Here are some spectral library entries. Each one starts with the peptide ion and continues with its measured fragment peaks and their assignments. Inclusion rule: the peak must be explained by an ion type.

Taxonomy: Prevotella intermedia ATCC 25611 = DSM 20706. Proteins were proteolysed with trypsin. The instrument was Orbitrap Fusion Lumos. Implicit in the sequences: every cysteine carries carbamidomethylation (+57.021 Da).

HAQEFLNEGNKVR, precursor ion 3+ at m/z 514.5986
	929.515, 16 "y8"
	840.400, 19 "b7"
	816.432, 78 "y7"
	799.406, 31 "y7-NH3"
	726.357, 35 "b6"
	702.866, 20 "y12^2"
	702.389, 44 "y6"
	684.378, 11 "y6-H2O"
	667.347, 12 "y11^2"
	658.838, 18 "y11-NH3^2"
	658.340, 10 "y11-H2O^2"
	613.273, 100 "b5"
	585.278, 11 "a5"
	573.346, 75 "y5"
	516.325, 14 "y4"
	508.924, 20 "precursor-NH3^3"
	466.204, 78 "b4"
	408.719, 14 "y7^2"
	351.698, 10 "y6^2"
	319.151, 12 "b3-H2O"
	287.176, 10 "y5^2"
	274.187, 13 "y2"
	209.103, 38 "b2"
	181.108, 15 "a2"
	175.119, 25 "y1"
	120.080, 44 "imm(F)"
	110.071, 42 "imm(H)"
	102.054, 12 "imm(E)"
Estimated confidence: 0.99